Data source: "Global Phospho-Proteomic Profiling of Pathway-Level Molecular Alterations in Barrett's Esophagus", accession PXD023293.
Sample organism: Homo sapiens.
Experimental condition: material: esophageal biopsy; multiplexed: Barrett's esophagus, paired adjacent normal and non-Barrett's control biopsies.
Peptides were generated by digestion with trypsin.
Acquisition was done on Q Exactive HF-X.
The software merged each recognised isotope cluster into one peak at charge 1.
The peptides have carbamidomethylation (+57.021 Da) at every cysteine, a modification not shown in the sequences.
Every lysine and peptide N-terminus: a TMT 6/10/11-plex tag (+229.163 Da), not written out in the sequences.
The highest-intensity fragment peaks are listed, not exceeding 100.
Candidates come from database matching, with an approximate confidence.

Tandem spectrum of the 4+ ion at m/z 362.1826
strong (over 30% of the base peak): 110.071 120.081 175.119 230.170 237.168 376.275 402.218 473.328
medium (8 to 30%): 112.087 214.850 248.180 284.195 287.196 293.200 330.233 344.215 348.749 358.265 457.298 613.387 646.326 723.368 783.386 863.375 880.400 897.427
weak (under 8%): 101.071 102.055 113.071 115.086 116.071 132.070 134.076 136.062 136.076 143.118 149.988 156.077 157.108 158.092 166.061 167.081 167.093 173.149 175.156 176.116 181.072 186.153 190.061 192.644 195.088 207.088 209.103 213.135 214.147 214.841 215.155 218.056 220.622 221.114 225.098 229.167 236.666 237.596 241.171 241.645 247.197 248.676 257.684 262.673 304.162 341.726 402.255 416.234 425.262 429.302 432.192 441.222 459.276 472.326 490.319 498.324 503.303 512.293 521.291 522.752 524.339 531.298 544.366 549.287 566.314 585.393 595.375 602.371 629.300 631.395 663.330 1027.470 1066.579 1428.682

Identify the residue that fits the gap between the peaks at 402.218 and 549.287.
Spacing 147.069 -> phenylalanine (F), residue mass 147.068.

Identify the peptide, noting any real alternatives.
GDFNHERGER, 99%

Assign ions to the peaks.
102.055,imm. E
110.071,imm. H
112.087,imm. R-NH3
120.081,imm. F
157.108,y1-H2O
158.092,y1-NH3
175.119,y1
230.170,cleaved tag
304.162,y2
402.218,b2
521.291,a3
522.752,y8++
549.287,b3
629.300,y5-NH3
646.326,y5
663.330,b4
783.386,y6
880.400,y7-NH3
897.427,y7
1027.470,y8-NH3

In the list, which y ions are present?
y1, y2, y5, y6, y7 and y8.

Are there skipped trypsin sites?
1 skipped, after R7.

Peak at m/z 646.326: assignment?
The signal at m/z 646.326 corresponds to y5, namely the last 5 residues (ERGER), charge 1+.